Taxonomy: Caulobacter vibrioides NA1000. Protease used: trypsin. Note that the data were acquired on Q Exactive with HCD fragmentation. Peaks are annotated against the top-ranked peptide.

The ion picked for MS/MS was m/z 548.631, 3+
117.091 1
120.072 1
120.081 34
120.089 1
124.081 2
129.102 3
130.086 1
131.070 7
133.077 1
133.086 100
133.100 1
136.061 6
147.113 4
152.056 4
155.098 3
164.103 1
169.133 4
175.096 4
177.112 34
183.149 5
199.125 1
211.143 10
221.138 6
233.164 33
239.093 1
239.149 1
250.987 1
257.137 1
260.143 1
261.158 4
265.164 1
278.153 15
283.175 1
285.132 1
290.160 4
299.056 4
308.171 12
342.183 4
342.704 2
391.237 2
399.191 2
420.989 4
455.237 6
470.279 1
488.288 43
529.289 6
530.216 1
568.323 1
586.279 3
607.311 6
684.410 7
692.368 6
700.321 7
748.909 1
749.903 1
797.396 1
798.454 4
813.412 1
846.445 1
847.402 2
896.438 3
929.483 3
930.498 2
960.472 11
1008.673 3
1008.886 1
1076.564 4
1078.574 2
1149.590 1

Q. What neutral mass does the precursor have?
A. 1642.871 Da, obtained as 3 × (m/z − 1.00728).

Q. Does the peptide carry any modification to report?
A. No, there is none to report.

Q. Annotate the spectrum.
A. 147.113 = y1 +K, 278.153 = y2 +M, 391.237 = y3 +L, 488.288 = y4 +P, 684.410 = y6 +PV, 342.704 = y6²⁺, 798.454 = y7 +N, 929.483 = y8 +M, 1076.564 = y9 +F, 607.311 = y10²⁺ +H, 692.368 = y12²⁺ +GL, 748.909 = y13²⁺ +I, 261.158 = b2 +FI, 568.323 = b5 +GLH, 960.472 = b8 +FMN, 129.102 = y1-H2O, 130.086 = y1-NH3, 260.143 = y2-H2O, 470.279 = y4-H2O, 233.164 = a2, 308.171 = GLH internal, 342.183 = PLM internal, 455.237 = GLHF internal, 530.216 = HFMN internal, 120.081 = immonium F

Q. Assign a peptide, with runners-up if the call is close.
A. FIGLHFMNPVPLMK - 0.99

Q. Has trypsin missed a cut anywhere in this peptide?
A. No missed sites.